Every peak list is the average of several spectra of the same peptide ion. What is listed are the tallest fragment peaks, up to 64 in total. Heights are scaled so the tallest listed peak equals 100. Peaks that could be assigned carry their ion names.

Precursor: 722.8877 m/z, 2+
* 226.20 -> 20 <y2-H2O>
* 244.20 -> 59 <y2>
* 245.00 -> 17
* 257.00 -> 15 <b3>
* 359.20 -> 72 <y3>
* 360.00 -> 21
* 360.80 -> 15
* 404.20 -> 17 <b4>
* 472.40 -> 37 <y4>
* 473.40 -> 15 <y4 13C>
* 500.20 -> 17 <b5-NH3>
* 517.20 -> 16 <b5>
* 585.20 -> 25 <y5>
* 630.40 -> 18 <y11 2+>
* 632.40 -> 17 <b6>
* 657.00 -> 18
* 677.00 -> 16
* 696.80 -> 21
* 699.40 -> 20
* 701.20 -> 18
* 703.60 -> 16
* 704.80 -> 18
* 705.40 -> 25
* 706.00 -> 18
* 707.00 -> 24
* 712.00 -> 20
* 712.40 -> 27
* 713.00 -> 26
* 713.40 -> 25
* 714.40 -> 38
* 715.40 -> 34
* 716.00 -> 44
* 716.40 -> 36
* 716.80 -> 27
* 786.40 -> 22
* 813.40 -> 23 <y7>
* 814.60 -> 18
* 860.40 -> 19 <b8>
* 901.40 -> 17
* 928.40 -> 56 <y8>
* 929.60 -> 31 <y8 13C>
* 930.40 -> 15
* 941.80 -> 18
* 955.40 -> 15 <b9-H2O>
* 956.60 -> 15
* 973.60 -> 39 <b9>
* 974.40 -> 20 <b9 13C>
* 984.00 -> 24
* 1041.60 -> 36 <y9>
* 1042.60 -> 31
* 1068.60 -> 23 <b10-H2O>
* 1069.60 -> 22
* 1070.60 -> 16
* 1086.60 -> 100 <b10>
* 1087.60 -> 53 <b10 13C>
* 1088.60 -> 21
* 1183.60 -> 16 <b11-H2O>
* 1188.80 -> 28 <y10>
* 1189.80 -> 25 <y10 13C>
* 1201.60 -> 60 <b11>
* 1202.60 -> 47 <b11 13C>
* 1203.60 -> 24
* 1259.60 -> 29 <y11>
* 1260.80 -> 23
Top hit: GQAFLDDLILDPK
Certainty: secure, 99%
Modifications: none; Elemental formula: C66H105N15O21; Monoisotopic mass: 1443.7609 Da; Cleavages seen: 9 of 12; Source protein: Protein leg1b (leg1b, Q4QRF7); Protein positions: 335-347; Taxon: Danio rerio; Stretches of unproven order: G1-Q2, D7-L8, P12-K13

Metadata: Derived from Danio rerio. Fragmentation | CID. Fragment masses are of low resolution, good to about 0.5 m/z.